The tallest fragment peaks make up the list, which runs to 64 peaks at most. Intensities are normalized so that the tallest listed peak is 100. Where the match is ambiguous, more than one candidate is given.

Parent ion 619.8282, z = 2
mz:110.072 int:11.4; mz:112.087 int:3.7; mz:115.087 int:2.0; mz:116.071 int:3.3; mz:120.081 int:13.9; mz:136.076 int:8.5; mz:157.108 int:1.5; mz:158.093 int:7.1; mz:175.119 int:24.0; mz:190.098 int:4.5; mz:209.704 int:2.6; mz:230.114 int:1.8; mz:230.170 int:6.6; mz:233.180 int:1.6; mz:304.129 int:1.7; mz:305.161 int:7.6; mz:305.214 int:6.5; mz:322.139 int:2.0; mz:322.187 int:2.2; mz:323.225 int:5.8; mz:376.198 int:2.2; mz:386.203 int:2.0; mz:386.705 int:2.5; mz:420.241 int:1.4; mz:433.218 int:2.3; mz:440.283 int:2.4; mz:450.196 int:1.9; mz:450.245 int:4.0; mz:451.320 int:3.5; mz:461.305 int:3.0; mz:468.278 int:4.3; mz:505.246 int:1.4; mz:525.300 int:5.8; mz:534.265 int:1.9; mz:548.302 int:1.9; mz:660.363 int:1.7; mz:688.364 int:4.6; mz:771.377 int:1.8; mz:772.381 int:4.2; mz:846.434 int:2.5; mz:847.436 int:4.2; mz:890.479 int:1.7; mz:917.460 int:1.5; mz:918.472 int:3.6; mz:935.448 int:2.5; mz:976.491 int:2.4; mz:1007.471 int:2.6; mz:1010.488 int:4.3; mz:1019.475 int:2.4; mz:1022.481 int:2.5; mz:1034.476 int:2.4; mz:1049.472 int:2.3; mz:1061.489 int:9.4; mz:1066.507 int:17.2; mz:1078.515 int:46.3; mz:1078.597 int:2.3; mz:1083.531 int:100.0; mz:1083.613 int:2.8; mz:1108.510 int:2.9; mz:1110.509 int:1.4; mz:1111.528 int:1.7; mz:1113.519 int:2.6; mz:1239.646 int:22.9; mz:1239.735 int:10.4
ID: (+304.21)-YGYTGAFR
Chance of being right: 0.99
Other possibilities: n/a
Formula: C52[13C]7H84N12[15N]2O15
Theoretical neutral mass: 1237.6416 Da
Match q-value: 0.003
Cleavage: one end was not made by the enzyme
Order not fixed by the main ion series: none
Fragment ions:
m/z 112.09: imm R-NH3
m/z 120.08: imm F
m/z 136.08: imm Y
m/z 157.11: y1-H2O
m/z 158.09: y1-NH3
m/z 175.12: y1
m/z 230.11: int TGA
m/z 304.13: int GYT-H2O
m/z 305.16: y2-NH3
m/z 305.21: whole tag
m/z 322.14: int GYT
m/z 322.19: y2
m/z 376.20: y3-NH3
m/z 433.22: y4-NH3
m/z 440.28: a1
m/z 450.25: y4
m/z 468.28: b1
m/z 525.30: b2
m/z 534.27: y5-NH3
m/z 660.36: a3
m/z 688.36: b3
m/z 771.38: y7
m/z 846.43: b5

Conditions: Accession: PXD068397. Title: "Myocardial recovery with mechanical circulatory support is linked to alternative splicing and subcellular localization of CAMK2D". The specimen is from Homo sapiens. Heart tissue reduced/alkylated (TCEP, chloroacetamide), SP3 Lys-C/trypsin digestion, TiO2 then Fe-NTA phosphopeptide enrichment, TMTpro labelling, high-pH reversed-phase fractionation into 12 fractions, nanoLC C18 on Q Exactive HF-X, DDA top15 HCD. The digest was prepared with trypsin. Instrument: Q Exactive HF-X. These are deconvoluted peaks, so an ion of higher charge, the precursor included, can appear at its 1+ m/z.